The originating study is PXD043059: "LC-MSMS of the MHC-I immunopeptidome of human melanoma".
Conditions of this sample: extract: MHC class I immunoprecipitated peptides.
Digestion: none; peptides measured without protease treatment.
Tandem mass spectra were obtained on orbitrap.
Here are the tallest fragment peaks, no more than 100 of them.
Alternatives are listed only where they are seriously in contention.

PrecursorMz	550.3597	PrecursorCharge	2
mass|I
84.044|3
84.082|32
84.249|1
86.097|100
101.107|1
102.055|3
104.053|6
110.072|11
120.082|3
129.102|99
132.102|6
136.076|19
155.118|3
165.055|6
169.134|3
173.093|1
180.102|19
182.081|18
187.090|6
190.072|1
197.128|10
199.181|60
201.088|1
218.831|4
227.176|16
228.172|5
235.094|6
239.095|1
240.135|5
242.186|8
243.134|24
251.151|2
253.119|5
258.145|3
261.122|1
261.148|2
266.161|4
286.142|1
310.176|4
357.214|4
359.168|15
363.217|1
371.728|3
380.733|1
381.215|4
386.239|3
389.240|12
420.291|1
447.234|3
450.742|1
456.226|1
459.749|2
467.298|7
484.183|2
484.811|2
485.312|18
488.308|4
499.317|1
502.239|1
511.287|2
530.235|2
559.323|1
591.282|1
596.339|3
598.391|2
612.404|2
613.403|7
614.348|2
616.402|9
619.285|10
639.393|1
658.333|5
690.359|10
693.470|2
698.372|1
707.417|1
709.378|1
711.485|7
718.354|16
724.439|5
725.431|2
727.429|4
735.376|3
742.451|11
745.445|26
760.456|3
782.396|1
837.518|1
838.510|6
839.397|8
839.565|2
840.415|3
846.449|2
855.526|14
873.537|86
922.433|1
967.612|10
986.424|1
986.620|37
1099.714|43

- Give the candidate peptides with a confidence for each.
  ILKEKVKEL, probability 0.99

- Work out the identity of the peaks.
  86.097  imm L/I
873.537  y7
199.181  a2
1099.714  prec
986.620  y8
84.082  imm K-NH3
745.445  y6
243.134  y2-H2O
485.312  internal-KEKV
227.176  b2
855.526  y7-H2O
389.240  y3
616.402  y5
242.186  internal-LK
711.485  b6
132.102  y1
240.135  internal-KE-H2O
228.172  internal-KV
488.308  y4
357.214  internal-EKV
727.429  y6-H2O
386.239  internal-KEK
84.044  imm E-H2O
102.055  imm E
258.145  internal-KE
839.565  b7
598.391  y5-H2O
261.148  y2
484.811  b8 2+
612.404  b5
693.470  b6-H2O
101.107  imm K
420.291  b7 2+
Likely interfering peptide: RSDPYVKAY (2+), giving y1 182.081, y2 253.119, b3 359.168, y3 381.215, b5 619.285, b6 718.354, b7 846.449